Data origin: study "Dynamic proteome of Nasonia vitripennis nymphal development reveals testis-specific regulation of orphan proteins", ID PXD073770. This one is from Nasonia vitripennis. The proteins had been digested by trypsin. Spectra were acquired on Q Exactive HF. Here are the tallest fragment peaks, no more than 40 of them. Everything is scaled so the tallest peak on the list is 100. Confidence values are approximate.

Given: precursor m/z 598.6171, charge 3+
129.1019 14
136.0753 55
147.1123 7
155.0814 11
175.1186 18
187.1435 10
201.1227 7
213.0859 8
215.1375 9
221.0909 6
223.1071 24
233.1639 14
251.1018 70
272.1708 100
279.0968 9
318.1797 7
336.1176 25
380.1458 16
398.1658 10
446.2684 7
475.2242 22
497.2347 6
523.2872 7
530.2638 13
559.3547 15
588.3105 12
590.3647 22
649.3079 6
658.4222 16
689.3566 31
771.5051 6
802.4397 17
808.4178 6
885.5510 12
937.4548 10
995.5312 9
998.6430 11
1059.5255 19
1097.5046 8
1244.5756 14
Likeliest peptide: DYFGLIYEDKYDPR
Reliability: fairly confident, 90%
Other contenders: none found
Modified residues: none; Theoretical neutral mass: 1792.8308 Da; Precursor error: -0.7 ppm; Share of listed intensity explained: 42%; Bond coverage: 4 of 13; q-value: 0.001; Measured neutral mass: 1792.829 Da; Order not shown by the fragments: D1-Y2, F3-K10, Y11-D12
Labelled peaks: immonium Y = 136.0753, y1 = 175.1186, int DP = 213.0859, a2 = 251.1018, y2 = 272.1708, b2 = 279.0968, int FGL = 318.1797, a3 = 398.1658, b10 = 1244.5756